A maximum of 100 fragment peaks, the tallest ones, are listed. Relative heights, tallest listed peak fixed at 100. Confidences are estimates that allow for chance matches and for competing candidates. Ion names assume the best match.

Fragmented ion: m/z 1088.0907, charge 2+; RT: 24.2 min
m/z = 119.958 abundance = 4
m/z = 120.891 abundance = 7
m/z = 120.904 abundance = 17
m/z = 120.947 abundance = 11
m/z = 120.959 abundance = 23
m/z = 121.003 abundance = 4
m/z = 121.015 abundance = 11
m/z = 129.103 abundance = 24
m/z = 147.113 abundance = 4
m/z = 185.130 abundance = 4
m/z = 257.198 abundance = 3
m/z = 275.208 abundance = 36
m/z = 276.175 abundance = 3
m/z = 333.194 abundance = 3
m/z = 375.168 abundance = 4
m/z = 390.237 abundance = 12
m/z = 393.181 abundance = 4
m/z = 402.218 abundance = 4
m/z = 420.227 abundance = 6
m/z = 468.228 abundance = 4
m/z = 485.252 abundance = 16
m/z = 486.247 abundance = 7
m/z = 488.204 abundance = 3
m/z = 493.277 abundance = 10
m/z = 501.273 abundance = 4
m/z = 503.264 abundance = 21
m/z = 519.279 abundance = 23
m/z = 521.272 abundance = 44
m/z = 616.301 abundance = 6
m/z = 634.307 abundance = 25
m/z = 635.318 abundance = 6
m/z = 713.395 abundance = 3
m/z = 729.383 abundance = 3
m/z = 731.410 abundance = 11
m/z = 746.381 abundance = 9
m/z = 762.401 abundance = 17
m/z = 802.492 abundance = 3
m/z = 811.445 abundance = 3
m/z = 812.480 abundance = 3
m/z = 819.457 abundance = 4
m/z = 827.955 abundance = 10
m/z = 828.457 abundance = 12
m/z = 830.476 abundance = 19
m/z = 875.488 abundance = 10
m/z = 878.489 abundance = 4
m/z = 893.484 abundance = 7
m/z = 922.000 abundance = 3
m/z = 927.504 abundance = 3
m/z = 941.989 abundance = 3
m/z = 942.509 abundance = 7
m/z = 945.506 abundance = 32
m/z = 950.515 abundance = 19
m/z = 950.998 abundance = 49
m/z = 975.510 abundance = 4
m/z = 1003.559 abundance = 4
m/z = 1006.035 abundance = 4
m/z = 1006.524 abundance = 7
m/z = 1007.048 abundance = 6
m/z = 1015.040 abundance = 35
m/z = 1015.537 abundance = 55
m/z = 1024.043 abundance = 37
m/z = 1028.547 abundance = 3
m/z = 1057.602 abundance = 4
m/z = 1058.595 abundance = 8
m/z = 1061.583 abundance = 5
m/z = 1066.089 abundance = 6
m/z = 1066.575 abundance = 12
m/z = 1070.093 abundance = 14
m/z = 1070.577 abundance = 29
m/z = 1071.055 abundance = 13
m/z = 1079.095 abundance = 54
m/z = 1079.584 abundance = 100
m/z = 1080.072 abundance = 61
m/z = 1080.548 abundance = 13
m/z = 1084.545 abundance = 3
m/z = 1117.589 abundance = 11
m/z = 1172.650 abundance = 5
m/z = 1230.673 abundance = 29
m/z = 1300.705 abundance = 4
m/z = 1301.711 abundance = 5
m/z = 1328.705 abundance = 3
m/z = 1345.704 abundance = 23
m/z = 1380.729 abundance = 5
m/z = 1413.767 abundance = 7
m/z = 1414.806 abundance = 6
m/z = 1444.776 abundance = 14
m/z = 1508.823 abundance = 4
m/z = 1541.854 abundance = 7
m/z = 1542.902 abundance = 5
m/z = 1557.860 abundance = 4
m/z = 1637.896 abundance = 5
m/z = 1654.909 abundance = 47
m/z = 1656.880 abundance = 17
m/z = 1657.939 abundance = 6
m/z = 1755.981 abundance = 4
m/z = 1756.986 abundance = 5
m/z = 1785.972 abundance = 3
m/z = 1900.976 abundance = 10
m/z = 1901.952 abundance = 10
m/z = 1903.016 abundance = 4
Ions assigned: y(1) at 147.113; y(2) at 275.208; y(3) at 390.237; y(4) at 519.279; y(5) at 634.307; y(6) at 762.401; y(7) at 875.488; y(8) at 1003.559; y(9) at 1117.589; y(10) at 1230.673; y(11) at 1345.704; y(12) at 1444.776; y(13) at 1557.860; y(14) at 1654.909; y(14)²⁺ at 827.955; y(15) at 1755.981; y(15)²⁺ at 878.489; y(16)²⁺ at 922.000; y(17)²⁺ at 950.515; y(18)²⁺ at 1024.043; b(2) at 276.175; b(3) at 333.194; b(4) at 420.227; b(5) at 521.272; b(7) at 731.410; b(8) at 830.476; b(9) at 945.506; b(10) at 1058.595; b(11) at 1172.650; b(12) at 1300.705; b(13) at 1413.767; b(14) at 1541.854; b(15) at 1656.880; b(16) at 1785.972; b(16)²⁺ at 893.484; b(17) at 1900.976; b(17)²⁺ at 950.998; b(18)²⁺ at 1015.040; y(1)-H2O at 129.103; y(2)-H2O at 257.198; y(4)-H2O at 501.273; y(5)-H2O at 616.301; y(14)-NH3 at 1637.896; y(14)-NH3²⁺ at 819.457; y(18)-NH3²⁺ at 1015.537; b(4)-H2O at 402.218; b(5)-H2O at 503.264; b(7)-H2O at 713.395; b(8)-H2O at 812.480; b(9)-H2O at 927.504; b(17)-H2O²⁺ at 941.989; b(18)-H2O²⁺ at 1006.035; b(18)-NH3²⁺ at 1006.524; a(5) at 493.277; a(8) at 802.492; precursor-H2O²⁺ at 1079.095; precursor-NH3²⁺ at 1079.584; FGST internal at 393.181; KDED internal at 488.204; y(14)²⁺ iso1 at 828.457; b(12) iso1 at 1301.711; y(15) iso1 at 1756.986
Proposed peptide: KFGSTPIVDLNQLKDEDKK
Reliability: 99%
Elemental formula: C96H159N25O32
Precursor mass error: +3.9 ppm
Explained intensity: 73%
Backbone bonds with an ion: 18 of 18
Taxon: Methanococcus maripaludis
Precursor neutral mass: 2174.167 Da
Order taken from the database: none

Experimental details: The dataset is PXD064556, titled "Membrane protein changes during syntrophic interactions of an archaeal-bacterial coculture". Species listed for the study: Nitratidesulfovibrio vulgaris str. Hildenborough and Methanococcus maripaludis S2. Recorded for this sample: treatment: monoculture; material: whole cells; medium: CCMA medium, anaerobic, 37 °C; time: stationary phase. Digestion was done with trypsin. For these measurements the instrument was Orbitrap Exploris 480 and fragmentation was done by HCD.